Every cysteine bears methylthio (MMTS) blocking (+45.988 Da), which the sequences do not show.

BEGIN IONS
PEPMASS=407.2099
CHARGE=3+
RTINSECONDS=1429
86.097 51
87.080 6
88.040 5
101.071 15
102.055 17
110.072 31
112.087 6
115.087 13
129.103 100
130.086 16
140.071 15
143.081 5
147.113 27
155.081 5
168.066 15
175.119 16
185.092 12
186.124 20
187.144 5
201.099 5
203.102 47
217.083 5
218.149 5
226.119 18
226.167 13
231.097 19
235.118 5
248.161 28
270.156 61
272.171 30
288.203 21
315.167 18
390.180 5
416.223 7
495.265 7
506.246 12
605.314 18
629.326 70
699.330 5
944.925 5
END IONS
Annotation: 129.103 [y1-18], 203.102 [a2], 248.161 [y2], 147.113 [y1], 231.097 [b2], 605.314 [y5], 102.055 [imm. E], 130.086 [y1-17], 506.246 [y4], 495.265 [y9^2]
Ranking:
#1 TEAANKVEETK (confidence 99%)
PTMs: none | Formula: C50H86N14O21 | Theoretical neutral mass: 1218.6092 Da | Precursor error: -1.1 ppm | Explained intensity: 37% | Cleavages seen: 5 of 10 | Protein match: Protein ZEO1 (ZEO1, Q08245) | Residues: 71-81 | Neutral mass: 1218.608 Da | Order not fixed by the main ion series: T1-E2, A3-K6

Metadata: Source species: Saccharomyces cerevisiae. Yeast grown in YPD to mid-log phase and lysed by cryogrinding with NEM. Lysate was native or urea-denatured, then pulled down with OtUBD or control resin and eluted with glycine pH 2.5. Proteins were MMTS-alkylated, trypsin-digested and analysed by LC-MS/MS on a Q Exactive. Recorded for this sample: material: whole cell lysate, affinity pulldown eluate; medium: YPD; time: mid-exponential phase. The proteins had been digested by trypsin. The mass spectrometer used for acquisition was Q Exactive.